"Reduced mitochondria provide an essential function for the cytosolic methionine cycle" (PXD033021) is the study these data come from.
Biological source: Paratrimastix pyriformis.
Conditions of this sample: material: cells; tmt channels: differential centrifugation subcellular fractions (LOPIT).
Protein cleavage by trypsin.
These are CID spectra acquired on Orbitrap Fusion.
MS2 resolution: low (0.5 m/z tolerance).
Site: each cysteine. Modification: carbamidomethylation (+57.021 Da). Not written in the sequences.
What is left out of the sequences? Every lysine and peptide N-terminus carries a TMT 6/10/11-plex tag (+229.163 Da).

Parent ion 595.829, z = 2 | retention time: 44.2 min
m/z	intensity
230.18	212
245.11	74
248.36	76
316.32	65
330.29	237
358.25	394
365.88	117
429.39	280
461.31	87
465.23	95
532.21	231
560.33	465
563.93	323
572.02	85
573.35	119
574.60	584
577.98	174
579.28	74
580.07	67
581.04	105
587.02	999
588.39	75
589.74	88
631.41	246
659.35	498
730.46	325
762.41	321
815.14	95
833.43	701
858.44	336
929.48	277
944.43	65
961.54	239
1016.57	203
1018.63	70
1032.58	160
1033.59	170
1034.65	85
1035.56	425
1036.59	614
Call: QAMVAQASR
How sure: 99%
Modifications: only the fixed ones
Intensity explained: 58%
Backbone bonds with an ion: 8 of 8
Organism: Paratrimastix pyriformis
Cleavage: one end was not made by the enzyme
Ions assigned: y(2)-NH3 (245.11); a(1) (330.29); b(1) (358.25); b(2) (429.39); y(4) (461.31); y(5) (532.21); b(3) (560.33); prec-H2O 2+ (587.02); y(6) (631.41); b(4) (659.35); b(5) (730.46); y(7) (762.41); y(8) (833.43); b(6) (858.44); b(7) (929.48); b(8) (1016.57)